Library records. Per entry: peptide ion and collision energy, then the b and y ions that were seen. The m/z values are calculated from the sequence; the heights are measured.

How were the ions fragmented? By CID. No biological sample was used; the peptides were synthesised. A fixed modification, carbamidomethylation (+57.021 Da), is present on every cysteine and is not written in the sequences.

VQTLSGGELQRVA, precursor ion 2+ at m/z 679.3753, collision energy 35
228.134	13% b2
329.182	13% b3
345.224	18% y3
358.208	1% y6 2+
415.230	4% y8 2+
442.266	6% b4
473.283	19% y4
515.288	4% y10 2+
529.298	15% b5
565.812	14% y11 2+
585.317	58% b11 2+
586.320	23% b6
586.367	23% y5
629.841	10% y12 2+
634.852	100% b12 2+
643.341	13% b7
715.410	7% y6
772.384	23% b8
772.431	23% y7
829.453	71% y8
885.468	9% b9
916.485	72% y9
1013.526	15% b10
1029.569	25% y10
1130.616	62% y11
1169.627	5% b11
1268.696	1% b12

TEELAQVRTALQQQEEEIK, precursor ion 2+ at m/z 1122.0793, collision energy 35
360.140	7% b3
389.239	10% y3
473.224	7% b4
518.282	25% y4
544.261	7% b5
550.291	1% b10 2+
606.833	1% b11 2+
608.314	2% y10 2+
647.325	19% y5
658.838	1% y11 2+
672.320	6% b6
736.889	5% y12 2+
771.388	12% b7
775.383	14% y6
786.423	6% y13 2+
798.921	7% b14 2+
850.452	18% y14 2+
863.442	13% b15 2+
903.442	19% y7
927.489	42% b8
992.485	28% b17 2+
1007.034	88% y17 2+
1028.537	16% b9
1031.500	23% y8
1049.027	11% b18 2+
1071.556	17% y18 2+
1099.574	75% b10
1144.584	19% y9
1212.658	100% b11
1215.622	22% y10
1316.669	25% y11
1340.717	98% b12
1468.775	52% b13
1472.770	23% y12
1571.839	17% y13
1596.834	30% b14
1699.897	7% y14
1725.877	38% b15
1770.934	5% y15
1854.919	24% b16
1884.019	1% y16
1983.962	27% b17

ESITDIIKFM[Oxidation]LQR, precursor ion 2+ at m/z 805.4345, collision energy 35
303.178	5% y2
330.166	6% b3
416.262	10% y3
419.734	3% y6 2+
431.214	3% b4
476.276	2% y7 2+
524.290	1% b9 2+
532.818	14% y8 2+
546.241	17% b5
563.297	24% y4
590.331	11% y9 2+
654.349	3% b11 2+
659.325	42% b6
697.397	20% y11 2+
710.365	100% y5
718.379	5% b12 2+
740.913	31% y12 2+
772.409	19% b7
838.460	94% y6
900.504	3% b8
951.544	90% y7
1047.572	17% b9
1064.629	34% y8
1179.655	21% y9
1194.608	5% b10
1280.703	16% y10
1307.692	2% b11
1393.787	1% y11
1435.750	7% b12

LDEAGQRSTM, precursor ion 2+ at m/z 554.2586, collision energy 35
229.118	39% b2
251.106	13% y2
338.138	5% y3
340.163	3% y6 2+
358.161	17% b3
375.682	1% y7 2+
385.693	4% b7 2+
429.198	34% b4
429.209	34% b8 2+
440.203	18% y8 2+
479.733	47% b9 2+
486.219	5% b5
494.239	36% y4
497.717	6% y9 2+
614.278	8% b6
622.298	18% y5
679.319	100% y6
750.356	52% y7
770.379	25% b7
857.411	22% b8
879.399	36% y8
958.459	25% b9
994.426	8% y9

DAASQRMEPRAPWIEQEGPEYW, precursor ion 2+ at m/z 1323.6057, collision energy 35
368.160	1% y2
473.199	1% b5
497.203	1% y3
594.256	1% y4
607.291	1% b11 2+
629.300	5% b6
651.277	1% y5
748.857	1% b13 2+
760.341	4% b7
780.320	1% y6
805.399	1% b14 2+
869.920	11% b15 2+
879.418	1% y14 2+
889.383	40% b8
908.378	2% y7
933.949	4% b16 2+
986.436	1% b9
998.471	35% b17 2+
1009.459	1% y16 2+
1026.981	3% b18 2+
1037.421	1% y8
1075.508	2% b19 2+
1087.510	3% y17 2+
1140.029	14% b20 2+
1142.537	6% b10
1150.505	2% y9
1151.539	3% y18 2+
1195.055	5% y19 2+
1213.574	4% b11
1230.574	22% y20 2+
1266.092	100% y21 2+
1310.627	1% b12

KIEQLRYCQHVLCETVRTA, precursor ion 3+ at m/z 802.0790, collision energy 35
242.186	1% b2
250.147	1% b4 2+
274.164	1% y5 2+
347.204	2% y3
371.229	8% b3
446.272	3% y4
466.272	2% b7 2+
499.287	2% b4
546.287	2% b8 2+
547.320	12% y5
593.306	6% y10 2+
610.316	6% b9 2+
612.372	3% b5
657.335	11% y11 2+
676.362	12% y6
678.846	39% b10 2+
728.380	100% b11 2+
737.350	28% y12 2+
768.473	11% b6
784.922	67% b12 2+
836.393	33% y7
896.933	7% y14 2+
929.459	11% b14 2+
931.536	4% b7
949.477	89% y8
953.475	7% y15 2+
1017.504	15% y16 2+
1029.517	7% b16 2+
1048.546	28% y9
1082.025	49% y17 2+
1091.567	2% b8
1138.567	26% y18 2+
1185.604	7% y10
1219.625	8% b9
1313.663	4% y11
1356.684	2% b10
1455.753	1% b11

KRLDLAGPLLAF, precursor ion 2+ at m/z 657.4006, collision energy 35
237.123	2% y2
285.203	1% b2
349.221	1% b6 2+
350.207	2% y3
398.287	1% b3
426.259	2% b8 2+
463.292	1% y4
482.801	25% b9 2+
513.314	10% b4
539.343	82% b10 2+
560.344	15% y5
574.861	100% b11 2+
593.353	1% y11 2+
617.366	6% y6
626.398	12% b5
688.403	1% y7
697.436	22% b6
754.457	8% b7
801.487	5% y8
851.510	1% b8
916.514	1% y9
964.594	12% b9
1029.598	1% y10
1077.678	6% b10
1148.715	2% b11
1185.699	1% y11

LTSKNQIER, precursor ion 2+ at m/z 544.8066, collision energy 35
175.119	25% y1
215.139	1% b2
273.156	1% y4 2+
302.171	1% b3
304.162	17% y2
330.177	3% y5 2+
393.229	6% b7 2+
394.225	14% y6 2+
417.246	28% y3
437.741	16% y7 2+
544.309	1% b5
545.304	1% y4
659.347	100% y5
672.367	3% b6
785.452	5% b7
787.442	8% y6
874.474	2% y7
914.494	14% b8
975.522	1% y8

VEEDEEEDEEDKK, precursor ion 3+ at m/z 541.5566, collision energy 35
229.118	8% b2
260.142	1% y4 2+
275.208	3% y2
324.664	1% y5 2+
358.161	1% b3
382.177	1% y6 2+
390.235	1% y3
446.698	1% y7 2+
473.188	1% b4
511.220	1% y8 2+
519.277	1% y4
575.741	3% y9 2+
602.230	1% b5
633.254	7% y10 2+
648.320	1% y5
697.776	100% y11 2+
731.273	1% b6
762.297	36% y12 2+
763.347	6% y6
860.316	1% b7
892.389	1% y7
975.343	1% b8
1021.432	1% y8
1104.385	1% b9
1150.475	1% y9
1233.428	1% b10
1265.502	1% y10
1348.455	1% b11